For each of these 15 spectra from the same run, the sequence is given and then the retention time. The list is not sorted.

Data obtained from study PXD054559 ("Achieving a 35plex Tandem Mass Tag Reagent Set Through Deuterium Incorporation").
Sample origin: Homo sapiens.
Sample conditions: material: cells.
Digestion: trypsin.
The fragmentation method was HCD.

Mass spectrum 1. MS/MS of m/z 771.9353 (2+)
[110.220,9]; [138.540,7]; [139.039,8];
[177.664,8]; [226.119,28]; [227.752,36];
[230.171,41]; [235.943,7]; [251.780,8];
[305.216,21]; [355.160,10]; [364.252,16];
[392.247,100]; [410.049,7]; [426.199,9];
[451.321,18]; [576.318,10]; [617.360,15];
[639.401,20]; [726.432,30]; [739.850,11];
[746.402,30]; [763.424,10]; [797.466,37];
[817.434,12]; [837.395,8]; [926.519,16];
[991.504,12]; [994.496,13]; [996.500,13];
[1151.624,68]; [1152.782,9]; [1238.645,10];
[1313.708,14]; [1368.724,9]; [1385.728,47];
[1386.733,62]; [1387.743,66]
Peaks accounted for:
451.32  y1
639.40  y3
726.43  y4
797.47  y5
926.52  y6
1151.62  y8
576.32  y8^2
392.25  b1
617.36  b3
746.40  b4
817.43  b5
991.50  b7
364.25  a1
763.42  p-NH3^2
226.12  internal PQ
355.16  internal PQE
426.20  internal PQEA
305.22  intact tag
Best hit: [TMTpro]-SPQEASSTK[TMTpro]
ID confidence: high
Elution time: 13.1 minutes

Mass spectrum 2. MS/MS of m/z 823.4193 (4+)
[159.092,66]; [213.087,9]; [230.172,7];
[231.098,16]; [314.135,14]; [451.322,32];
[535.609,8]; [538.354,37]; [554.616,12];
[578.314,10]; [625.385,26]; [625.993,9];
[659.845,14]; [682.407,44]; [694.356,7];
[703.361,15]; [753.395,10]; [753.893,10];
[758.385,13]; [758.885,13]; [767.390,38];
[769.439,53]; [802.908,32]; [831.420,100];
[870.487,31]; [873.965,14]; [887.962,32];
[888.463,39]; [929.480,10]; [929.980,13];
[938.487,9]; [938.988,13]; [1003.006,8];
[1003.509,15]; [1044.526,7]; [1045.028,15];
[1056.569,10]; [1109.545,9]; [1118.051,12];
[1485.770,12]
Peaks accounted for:
451.32  y1
538.35  y2
625.39  y3
682.41  y4
769.44  y5
870.49  y6
1056.57  y7
578.31  b7^2
659.85  b8^2
703.36  b9^2
767.39  b10^2
802.91  b11^2
535.61  b11^3
831.42  b12^2
554.62  b12^3
887.96  b13^2
938.49  b14^2
625.99  b14^3
1003.01  b15^2
1118.05  b17^2
694.36  b9-H2O^2
758.39  b10-H2O^2
929.48  b14-H2O^2
929.98  b14-NH3^2
1044.53  b16-H2O^2
1109.55  b17-NH3^2
213.09  internal TE-H2O
231.10  internal TE
159.09  imm(W)
758.89  b10-H2O^2+i
888.46  b13^2+i
938.99  b14^2+i
1003.51  b15^2+i
1045.03  b16-H2O^2+i
Best hit: [TMTpro]-RVEHNQSYSQAGITETEWTSGSSK[TMTpro]
ID confidence: high
Elution time: 30.4 minutes

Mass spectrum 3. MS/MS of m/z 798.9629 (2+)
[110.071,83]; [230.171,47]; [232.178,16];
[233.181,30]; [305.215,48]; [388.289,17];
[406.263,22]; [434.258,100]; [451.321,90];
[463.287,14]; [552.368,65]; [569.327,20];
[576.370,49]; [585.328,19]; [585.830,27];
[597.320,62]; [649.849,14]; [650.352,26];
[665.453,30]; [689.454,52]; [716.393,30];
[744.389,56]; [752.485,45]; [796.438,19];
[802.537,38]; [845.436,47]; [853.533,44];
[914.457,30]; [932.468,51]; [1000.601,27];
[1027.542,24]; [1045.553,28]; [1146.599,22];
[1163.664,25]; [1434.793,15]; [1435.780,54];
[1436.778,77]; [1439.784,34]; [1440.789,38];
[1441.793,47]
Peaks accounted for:
451.32  y1
552.37  y2
665.45  y3
752.49  y4
853.53  y5
1000.60  y6
1163.66  y7
434.26  b1
597.32  b2
744.39  b3
845.44  b4
932.47  b5
1045.55  b6
1146.60  b7
914.46  b5-H2O
1027.54  b6-H2O
406.26  a1
569.33  a2
716.39  a3
305.22  intact tag
Best hit: [TMTpro]-EYFTSLTK[TMTpro]
ID confidence: high
Elution time: 54.7 minutes

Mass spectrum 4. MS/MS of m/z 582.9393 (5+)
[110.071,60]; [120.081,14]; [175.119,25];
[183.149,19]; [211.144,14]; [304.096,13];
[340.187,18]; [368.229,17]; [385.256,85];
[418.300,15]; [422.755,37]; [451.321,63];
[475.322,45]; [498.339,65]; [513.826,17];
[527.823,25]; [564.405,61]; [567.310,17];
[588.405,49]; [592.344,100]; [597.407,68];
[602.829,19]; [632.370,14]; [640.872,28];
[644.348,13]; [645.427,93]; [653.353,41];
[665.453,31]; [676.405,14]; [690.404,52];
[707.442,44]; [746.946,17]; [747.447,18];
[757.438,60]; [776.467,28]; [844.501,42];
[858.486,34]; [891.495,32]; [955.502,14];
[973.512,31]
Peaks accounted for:
451.32  y1
564.41  y2
665.45  y3
567.31  y7^2
602.83  y8^2
653.35  y9^2
707.44  b4
844.50  b5
422.76  b5^2
527.82  b7^2
592.34  b8^2
640.87  b9^2
690.40  b10^2
746.95  b11^2
644.35  y9-H2O^2
757.44  y11-H2O^2
183.15  internal PI-CO
211.14  internal PI
340.19  internal PIE
110.07  imm(H)
120.08  imm(F)
747.45  b11^2+i
Best hit: [TMTpro]-ALAFHPIEPVLITASEDHTLK[TMTpro]
ID confidence: high
Looks chimeric with: [TMTpro]-LGIGMDTC[Carbamidomethyl]VIPLR (3+), giving y1 175.12, y3 385.26, b2 475.32, y4 498.34, b3 588.41, y5 597.41, b4 645.43, b5 776.47, y7 858.49, b6 891.50, y8 973.51
Elution time: 84.6 minutes

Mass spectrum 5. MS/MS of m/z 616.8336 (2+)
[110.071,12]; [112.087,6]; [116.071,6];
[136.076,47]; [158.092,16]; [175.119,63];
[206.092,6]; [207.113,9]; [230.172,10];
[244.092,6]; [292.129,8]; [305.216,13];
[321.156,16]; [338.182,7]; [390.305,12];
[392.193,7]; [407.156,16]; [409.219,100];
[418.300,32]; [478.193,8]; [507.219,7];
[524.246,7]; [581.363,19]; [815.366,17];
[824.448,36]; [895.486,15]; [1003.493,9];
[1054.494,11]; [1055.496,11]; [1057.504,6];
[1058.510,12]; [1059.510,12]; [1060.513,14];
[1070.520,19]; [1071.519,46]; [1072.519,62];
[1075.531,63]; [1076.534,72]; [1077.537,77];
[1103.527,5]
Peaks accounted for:
175.12  y1
338.18  y2
409.22  y3
524.25  y4
815.37  y6
418.30  b1
581.36  b2
824.45  b4
895.49  b5
158.09  y1-NH3
321.16  y2-NH3
392.19  y3-NH3
507.22  y4-NH3
390.31  a1
244.09  internal QD
292.13  internal YQ
407.16  internal YQD
478.19  internal YQDA
112.09  imm(R-NH3)
136.08  imm(Y)
305.22  intact tag
Best hit: [TMTpro]-IYQDAYR
ID confidence: high
Elution time: 21.3 minutes

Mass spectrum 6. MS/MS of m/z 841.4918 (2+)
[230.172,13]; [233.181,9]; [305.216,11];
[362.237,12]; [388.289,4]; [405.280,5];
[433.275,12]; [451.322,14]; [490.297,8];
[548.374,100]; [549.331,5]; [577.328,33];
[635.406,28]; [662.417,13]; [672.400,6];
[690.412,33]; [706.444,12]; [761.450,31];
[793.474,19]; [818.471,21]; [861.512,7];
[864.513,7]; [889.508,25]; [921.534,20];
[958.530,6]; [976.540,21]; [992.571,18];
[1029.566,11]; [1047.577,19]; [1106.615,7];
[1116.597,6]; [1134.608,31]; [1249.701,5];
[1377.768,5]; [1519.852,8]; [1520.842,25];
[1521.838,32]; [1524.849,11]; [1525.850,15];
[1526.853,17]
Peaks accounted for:
451.32  y1
548.37  y2
635.41  y3
706.44  y4
793.47  y5
864.51  y6
921.53  y7
992.57  y8
1249.70  y11
362.24  b1
433.28  b2
490.30  b3
577.33  b4
690.41  b5
761.45  b6
818.47  b7
889.51  b8
976.54  b9
1047.58  b10
1134.61  b11
672.40  b5-H2O
958.53  b9-H2O
1029.57  b10-H2O
1116.60  b11-H2O
405.28  a2
549.33  a4
662.42  a5
861.51  a8
1106.62  a11
305.22  intact tag
Best hit: [TMTpro]-GAGSIAGASASPK[TMTpro]
ID confidence: high
Elution time: 22.0 minutes

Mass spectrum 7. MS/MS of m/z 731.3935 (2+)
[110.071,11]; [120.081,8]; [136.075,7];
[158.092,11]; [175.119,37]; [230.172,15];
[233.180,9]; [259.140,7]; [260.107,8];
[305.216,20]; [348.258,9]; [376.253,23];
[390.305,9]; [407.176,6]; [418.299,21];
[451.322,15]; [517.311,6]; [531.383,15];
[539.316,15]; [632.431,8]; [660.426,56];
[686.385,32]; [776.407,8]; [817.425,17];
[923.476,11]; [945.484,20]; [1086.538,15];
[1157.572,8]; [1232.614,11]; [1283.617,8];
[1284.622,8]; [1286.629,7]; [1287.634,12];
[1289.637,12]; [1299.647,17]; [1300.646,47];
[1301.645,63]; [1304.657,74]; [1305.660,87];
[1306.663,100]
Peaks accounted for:
175.12  y1
517.31  y4
776.41  y6
923.48  y7
1086.54  y8
376.25  b1
539.32  b2
686.39  b3
817.43  b4
945.48  b5
158.09  y1-NH3
259.14  y2-NH3
348.26  a1
407.18  internal FMQ
120.08  imm(F)
136.08  imm(Y)
305.22  intact tag
Best hit: [TMTpro]-AYFMQLQTR
ID confidence: high
Elution time: 51.4 minutes

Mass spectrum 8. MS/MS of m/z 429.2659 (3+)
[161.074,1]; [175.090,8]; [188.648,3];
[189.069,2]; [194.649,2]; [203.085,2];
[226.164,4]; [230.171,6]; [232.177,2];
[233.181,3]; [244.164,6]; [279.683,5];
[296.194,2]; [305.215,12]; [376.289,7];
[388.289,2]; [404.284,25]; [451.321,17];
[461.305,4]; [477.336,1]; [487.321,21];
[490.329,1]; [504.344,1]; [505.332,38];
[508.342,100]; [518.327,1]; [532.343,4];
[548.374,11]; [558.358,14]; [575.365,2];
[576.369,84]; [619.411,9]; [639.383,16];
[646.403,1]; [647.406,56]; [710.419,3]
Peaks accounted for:
451.32  y1
226.16  y1^2
508.34  y2
639.38  y3
710.42  y4
404.28  b1
505.33  b2
576.37  b3
647.41  b4
490.33  y2-H2O
487.32  b2-H2O
558.36  b3-H2O
376.29  a1
477.34  a2
548.37  a3
619.41  a4
161.07  internal MG-CO
175.09  internal AM-CO
189.07  internal MG
203.09  internal AM
305.22  intact tag
Best hit: [TMTpro]-VTAAMGK[TMTpro]
ID confidence: high
Elution time: 30.6 minutes

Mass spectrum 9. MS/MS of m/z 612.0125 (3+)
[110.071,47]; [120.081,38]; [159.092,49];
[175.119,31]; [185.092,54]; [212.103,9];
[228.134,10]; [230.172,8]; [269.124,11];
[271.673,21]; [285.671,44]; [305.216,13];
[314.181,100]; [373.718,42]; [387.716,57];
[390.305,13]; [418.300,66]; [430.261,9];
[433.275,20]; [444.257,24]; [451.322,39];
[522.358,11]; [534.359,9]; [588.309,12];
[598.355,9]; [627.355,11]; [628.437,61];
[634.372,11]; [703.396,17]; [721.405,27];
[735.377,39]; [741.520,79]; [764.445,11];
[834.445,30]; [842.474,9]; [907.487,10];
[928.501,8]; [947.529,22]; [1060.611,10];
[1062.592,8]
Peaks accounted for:
175.12  y1
588.31  y5
735.38  y6
834.45  y7
947.53  y8
1060.61  y9
433.28  b2
285.67  b3^2
627.36  b4
314.18  b4^2
387.72  b5^2
444.26  b6^2
764.45  b12-NH3^2
228.13  internal IN
110.07  imm(H)
120.08  imm(F)
305.22  intact tag
Best hit: [TMTpro]-AGHGFLLVFAINDR
ID confidence: fairly high
Elution time: 82.4 minutes

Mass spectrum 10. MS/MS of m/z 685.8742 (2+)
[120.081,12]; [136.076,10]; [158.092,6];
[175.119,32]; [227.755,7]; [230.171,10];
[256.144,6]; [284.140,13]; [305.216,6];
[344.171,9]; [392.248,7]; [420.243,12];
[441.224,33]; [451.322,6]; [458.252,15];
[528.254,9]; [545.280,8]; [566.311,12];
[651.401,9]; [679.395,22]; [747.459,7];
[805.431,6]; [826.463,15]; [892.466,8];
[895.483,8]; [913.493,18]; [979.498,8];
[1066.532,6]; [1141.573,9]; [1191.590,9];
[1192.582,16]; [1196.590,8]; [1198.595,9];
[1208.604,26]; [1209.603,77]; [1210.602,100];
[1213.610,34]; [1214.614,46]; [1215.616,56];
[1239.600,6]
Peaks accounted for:
175.12  y1
458.25  y3
545.28  y4
805.43  y6
892.47  y7
979.50  y8
392.25  b1
566.31  b3
679.40  b4
826.46  b5
913.49  b6
158.09  y1-NH3
344.17  y2-NH3
441.22  y3-NH3
528.25  y4-NH3
895.48  b6-H2O
651.40  a4
120.08  imm(F)
305.22  intact tag
Best hit: [TMTpro]-SSSLFSPWR
ID confidence: high
Elution time: 57.8 minutes

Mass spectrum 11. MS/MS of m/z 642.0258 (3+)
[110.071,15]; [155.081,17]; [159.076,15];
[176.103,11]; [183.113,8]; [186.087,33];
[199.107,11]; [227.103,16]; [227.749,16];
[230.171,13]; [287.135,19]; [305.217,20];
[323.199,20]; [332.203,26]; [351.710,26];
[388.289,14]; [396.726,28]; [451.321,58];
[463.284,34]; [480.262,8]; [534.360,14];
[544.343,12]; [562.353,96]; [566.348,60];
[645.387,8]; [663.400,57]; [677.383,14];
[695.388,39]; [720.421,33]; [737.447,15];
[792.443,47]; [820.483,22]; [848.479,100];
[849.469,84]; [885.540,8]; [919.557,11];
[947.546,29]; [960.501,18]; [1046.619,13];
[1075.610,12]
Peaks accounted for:
451.32  y1
566.35  y2
695.39  y3
792.44  y4
396.73  y4^2
849.47  y5
463.28  b2
562.35  b3
663.40  b4
720.42  b5
848.48  b6
947.55  b7
1075.61  b8
677.38  y3-H2O
960.50  y6-NH3
480.26  y6-H2O^2
544.34  b3-H2O
645.39  b4-H2O
534.36  a3
820.48  a6
919.56  a7
155.08  internal GP
159.08  internal TG
186.09  internal GQ
199.11  internal PE-CO
227.10  internal PE
287.14  internal TGQ
305.22  intact tag
Best hit: [TMTpro]-GTVTGQVQGPEDK[TMTpro]
ID confidence: high
Elution time: 23.8 minutes

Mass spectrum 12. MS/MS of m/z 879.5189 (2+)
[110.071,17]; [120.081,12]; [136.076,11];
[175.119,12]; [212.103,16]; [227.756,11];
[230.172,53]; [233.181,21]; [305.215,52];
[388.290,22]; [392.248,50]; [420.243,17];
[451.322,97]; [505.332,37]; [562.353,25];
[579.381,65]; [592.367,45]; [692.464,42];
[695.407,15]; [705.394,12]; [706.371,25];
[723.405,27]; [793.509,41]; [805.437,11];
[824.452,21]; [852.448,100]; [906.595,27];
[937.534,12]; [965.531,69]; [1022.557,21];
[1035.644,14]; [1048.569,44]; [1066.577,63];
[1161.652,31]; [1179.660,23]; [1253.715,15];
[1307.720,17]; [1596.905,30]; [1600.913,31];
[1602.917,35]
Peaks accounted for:
451.32  y1
579.38  y2
692.46  y3
793.51  y4
906.60  y5
1035.64  y6
1253.72  y8
392.25  b1
505.33  b2
592.37  b3
723.41  b4
852.45  b5
965.53  b6
1066.58  b7
1179.66  b8
1307.72  b9
562.35  y2-NH3
705.39  b4-H2O
1048.57  b7-H2O
1161.65  b8-H2O
695.41  a4
824.45  a5
937.53  a6
305.22  intact tag
Best hit: [TMTpro]-SLSMELTIQK[TMTpro]
ID confidence: high
Elution time: 66.7 minutes

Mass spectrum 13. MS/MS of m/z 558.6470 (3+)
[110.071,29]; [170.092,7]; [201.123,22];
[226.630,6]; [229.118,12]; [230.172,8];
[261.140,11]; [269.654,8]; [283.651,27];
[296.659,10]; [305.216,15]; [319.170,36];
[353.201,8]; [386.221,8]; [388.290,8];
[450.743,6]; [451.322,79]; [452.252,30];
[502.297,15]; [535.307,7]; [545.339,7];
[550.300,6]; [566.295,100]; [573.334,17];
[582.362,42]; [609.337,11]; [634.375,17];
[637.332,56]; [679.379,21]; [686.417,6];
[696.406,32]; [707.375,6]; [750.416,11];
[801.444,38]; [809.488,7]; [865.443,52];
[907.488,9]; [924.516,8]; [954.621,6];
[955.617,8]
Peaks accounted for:
451.32  y1
582.36  y2
696.41  y3
809.49  y4
924.52  y5
452.25  b1
566.30  b2
637.33  b3
750.42  b4
865.44  b5
679.38  y3-NH3
907.49  y5-NH3
502.30  b2-CH4SO
573.33  b3-CH4SO
686.42  b4-CH4SO
801.44  b5-CH4SO
609.34  a3
201.12  internal LD-CO
229.12  internal LD
305.22  intact tag
Best hit: [TMTpro]-M[Oxidation]NALDLNMK[TMTpro]
ID confidence: high
Elution time: 50.0 minutes

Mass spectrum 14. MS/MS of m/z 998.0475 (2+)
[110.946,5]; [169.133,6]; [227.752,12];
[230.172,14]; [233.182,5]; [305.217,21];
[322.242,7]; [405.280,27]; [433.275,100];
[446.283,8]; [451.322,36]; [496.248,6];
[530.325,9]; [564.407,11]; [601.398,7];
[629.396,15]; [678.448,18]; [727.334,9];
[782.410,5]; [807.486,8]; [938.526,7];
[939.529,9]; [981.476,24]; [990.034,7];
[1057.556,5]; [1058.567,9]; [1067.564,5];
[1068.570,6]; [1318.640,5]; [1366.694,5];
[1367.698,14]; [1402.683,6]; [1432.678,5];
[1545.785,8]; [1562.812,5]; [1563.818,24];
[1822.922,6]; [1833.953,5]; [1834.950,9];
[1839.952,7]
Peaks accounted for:
451.32  y1
564.41  y2
678.45  y3
807.49  y4
938.53  y5
1067.56  y6
1366.69  y9
1562.81  y11
433.28  b1
530.33  b2
629.40  b3
1057.56  b7
1545.79  y11-NH3
405.28  a1
601.40  a3
496.25  internal PVGNQ
305.22  intact tag
1068.57  y6+i
Best hit: [TMTpro]-QPVGNQEMENLK[TMTpro]
ID confidence: high
Elution time: 37.1 minutes

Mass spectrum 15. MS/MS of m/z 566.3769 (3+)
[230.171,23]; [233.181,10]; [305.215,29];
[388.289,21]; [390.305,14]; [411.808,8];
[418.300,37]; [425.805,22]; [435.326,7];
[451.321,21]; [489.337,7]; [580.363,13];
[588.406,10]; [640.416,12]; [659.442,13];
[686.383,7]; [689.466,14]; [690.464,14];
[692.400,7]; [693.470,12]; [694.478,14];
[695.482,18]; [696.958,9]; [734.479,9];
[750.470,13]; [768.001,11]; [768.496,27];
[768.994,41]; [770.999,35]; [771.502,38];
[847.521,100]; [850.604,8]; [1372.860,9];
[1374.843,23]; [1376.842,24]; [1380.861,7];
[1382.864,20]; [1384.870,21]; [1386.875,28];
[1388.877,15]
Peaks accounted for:
451.32  y1
580.36  y2
750.47  y4
847.52  y5
640.42  y6^2
418.30  b1
850.60  b2
425.81  b2^2
390.31  a1
305.22  intact tag
Best hit: [TMTpro]-LK[TMTpro]PGLEK[TMTpro]
ID confidence: high
Elution time: 37.7 minutes